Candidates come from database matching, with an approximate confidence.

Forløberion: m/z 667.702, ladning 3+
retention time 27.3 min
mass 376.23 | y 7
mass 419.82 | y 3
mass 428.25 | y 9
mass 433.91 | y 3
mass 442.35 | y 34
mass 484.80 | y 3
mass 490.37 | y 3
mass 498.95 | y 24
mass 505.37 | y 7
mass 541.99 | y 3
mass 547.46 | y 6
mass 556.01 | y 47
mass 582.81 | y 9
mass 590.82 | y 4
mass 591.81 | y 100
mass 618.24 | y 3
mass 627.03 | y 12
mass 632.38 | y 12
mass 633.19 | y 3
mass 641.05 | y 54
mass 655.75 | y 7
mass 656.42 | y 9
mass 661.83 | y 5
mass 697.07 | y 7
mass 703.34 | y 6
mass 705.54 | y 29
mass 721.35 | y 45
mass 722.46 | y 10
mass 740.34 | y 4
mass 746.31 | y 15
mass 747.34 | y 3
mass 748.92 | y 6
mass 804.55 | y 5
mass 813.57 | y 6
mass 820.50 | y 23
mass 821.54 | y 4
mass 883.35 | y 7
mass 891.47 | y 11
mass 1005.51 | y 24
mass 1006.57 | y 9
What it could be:
#1 (+229.16)-MALSNHLNAVESEK(+229.16) (confidence 99%)
Mods: a TMT 6/10/11-plex tag on the N-terminus and a TMT 6/10/11-plex tag on K14
Monoisotopic mass: 2000.0767 Da
Share of listed intensity explained: 85%
Backbone bonds with an ion: 10 of 13
Protein: Kinesin light chain 1 (KLC1, Q07866)
Protein's organism: Homo sapiens
Observed mass: 2000.084 Da
Termini: one end was not made by the enzyme
Fragment ions: y1 (376.23), y2 (505.37), y4 (721.35), y5 (820.50), y6 (891.47), y7 (1005.51), b4 (632.38), b5 (746.31), b6 (883.35), b6++ (442.35), b7++ (498.95), b8++ (556.01), b9++ (591.81), b10++ (641.05), b11++ (705.54), b12++ (748.92), b13++ (813.57), y4-H2O (703.34), b9-NH3++ or b9-H2O++ (582.81), b4 M+1 (633.19), y4 M+1 (722.46), b5 M+1 (747.34), y5 M+1 (821.54), y7 M+1 (1006.57)

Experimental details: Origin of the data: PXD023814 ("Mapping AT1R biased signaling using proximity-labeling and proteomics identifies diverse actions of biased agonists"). Organism of origin: Homo sapiens. Sample conditions: material: cells (streptavidin-enriched proximity-labeled proteins); genotype: doxycycline-inducible AT1R-APEX overexpression; extract: biotin-streptavidin enrichment; method: TMT multiplexed labeling, Orbitrap. The digest was prepared with trypsin. Precursors were fragmented using CID. Fragments were measured at unit resolution, so match them within 0.5 m/z.